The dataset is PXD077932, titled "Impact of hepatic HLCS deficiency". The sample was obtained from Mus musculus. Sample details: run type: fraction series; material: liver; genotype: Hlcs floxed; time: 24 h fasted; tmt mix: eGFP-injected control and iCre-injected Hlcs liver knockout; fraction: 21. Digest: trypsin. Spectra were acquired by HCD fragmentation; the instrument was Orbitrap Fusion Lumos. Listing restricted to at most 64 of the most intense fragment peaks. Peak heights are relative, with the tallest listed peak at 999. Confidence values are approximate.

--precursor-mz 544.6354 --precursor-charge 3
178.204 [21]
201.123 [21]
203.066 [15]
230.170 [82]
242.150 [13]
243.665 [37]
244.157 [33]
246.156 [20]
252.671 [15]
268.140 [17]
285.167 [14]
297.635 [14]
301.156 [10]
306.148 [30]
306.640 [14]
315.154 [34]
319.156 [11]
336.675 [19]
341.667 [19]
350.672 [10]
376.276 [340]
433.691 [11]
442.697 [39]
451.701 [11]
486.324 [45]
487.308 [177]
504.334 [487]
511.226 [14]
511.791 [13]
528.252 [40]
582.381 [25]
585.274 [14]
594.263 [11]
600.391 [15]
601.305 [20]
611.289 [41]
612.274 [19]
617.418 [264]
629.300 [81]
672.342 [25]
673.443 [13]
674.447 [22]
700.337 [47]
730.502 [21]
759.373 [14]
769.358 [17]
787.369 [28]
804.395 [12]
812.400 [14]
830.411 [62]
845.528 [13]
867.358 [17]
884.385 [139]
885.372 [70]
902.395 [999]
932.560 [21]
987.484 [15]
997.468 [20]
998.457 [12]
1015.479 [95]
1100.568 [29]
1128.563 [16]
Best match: QRENTASDILQK(+229.16)
Certainty: almost certain
Also possible: nothing close
Modifications: a TMT 6/10/11-plex tag on K12 | Formula: C65[13C]4H119N20[15N]O24 | Bonds covered: 9 of 11 | From protein: DnaJ homolog subfamily C member 11 (Dnajc11, Q5U458) | Residues whose order the peaks leave open: Q1-R2, E3-N4
Fragment assignments: 203.066 int(SD), 230.170 cleaved tag, 242.150 int(LQ), 244.157 y2-NH3++, 252.671 y2++, 268.140 b2-NH3, 285.167 b2, 306.148 b5-H2O++, 306.640 b5-NH3++, 315.154 b5++, 341.667 b6-H2O++, 350.672 b6++, 376.276 y1, 442.697 b8-H2O++, 451.701 b8++, 486.324 y2-H2O, 487.308 y2-NH3, 504.334 y2, 511.226 b4-NH3, 528.252 b4, 600.391 y3-NH3, 601.305 a5, 611.289 b5-H2O, 612.274 b5-NH3, 617.418 y3, 629.300 b5, 672.342 a6, 700.337 b6, 730.502 y4, 759.373 a7, 769.358 b7-H2O, 787.369 b7, 845.528 y5, 884.385 b8-H2O, 885.372 b8-NH3, 902.395 b8, 932.560 y6, 987.484 a9, 997.468 b9-H2O, 998.457 b9-NH3, 1015.479 b9, 1100.568 a10, 1128.563 b10